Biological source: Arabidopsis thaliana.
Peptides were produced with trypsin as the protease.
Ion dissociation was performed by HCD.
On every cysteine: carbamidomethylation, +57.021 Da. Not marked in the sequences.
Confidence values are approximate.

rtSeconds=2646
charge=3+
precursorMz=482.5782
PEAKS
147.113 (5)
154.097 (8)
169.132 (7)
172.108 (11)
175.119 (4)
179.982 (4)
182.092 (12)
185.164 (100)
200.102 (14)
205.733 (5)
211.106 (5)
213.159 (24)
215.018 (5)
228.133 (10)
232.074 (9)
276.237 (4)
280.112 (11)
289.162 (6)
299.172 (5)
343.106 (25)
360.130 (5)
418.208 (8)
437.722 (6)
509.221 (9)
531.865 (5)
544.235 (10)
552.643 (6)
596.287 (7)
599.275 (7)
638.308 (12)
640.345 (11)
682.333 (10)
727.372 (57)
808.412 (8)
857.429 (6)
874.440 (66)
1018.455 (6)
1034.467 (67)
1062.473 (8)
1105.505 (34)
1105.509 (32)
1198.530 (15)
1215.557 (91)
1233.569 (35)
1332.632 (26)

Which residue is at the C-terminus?
Asparagine, written N.

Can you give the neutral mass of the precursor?
In daltons, 1444.713, from (m/z − 1.00728) × 3.

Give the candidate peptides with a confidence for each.
LVQACFSLHEKN
Conf.: very high
Close rivals: none found

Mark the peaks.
{"172.108": "int. QA-CO", "185.164": "a2", "200.102": "int. QA", "213.159": "b2", "228.133": "int. VQ", "232.074": "int. AC", "299.172": "int. VQA", "360.130": "int. QAC", "437.722": "y7++", "509.221": "y8-NH3++", "640.345": "y5", "727.372": "y6", "874.440": "y7", "1034.467": "y8", "1105.509": "y9", "1215.557": "y10-H2O", "1233.569": "y10", "1332.632": "y11"}

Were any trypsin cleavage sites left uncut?
Yes: after K11 (1 in all).

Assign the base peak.
m/z 185.164: a2, the first 2 residues (LV), charge 1+, minus CO.

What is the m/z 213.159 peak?
Ion b2 is the peak at m/z 213.159: the first 2 residues (LV), charge 1+.

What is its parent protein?
(thale cress) hypothetical protein (AT9943_LOCUS17649, A0A7G2F699), residues 3244 to 3255 (other genes whose proteins hold it: 6).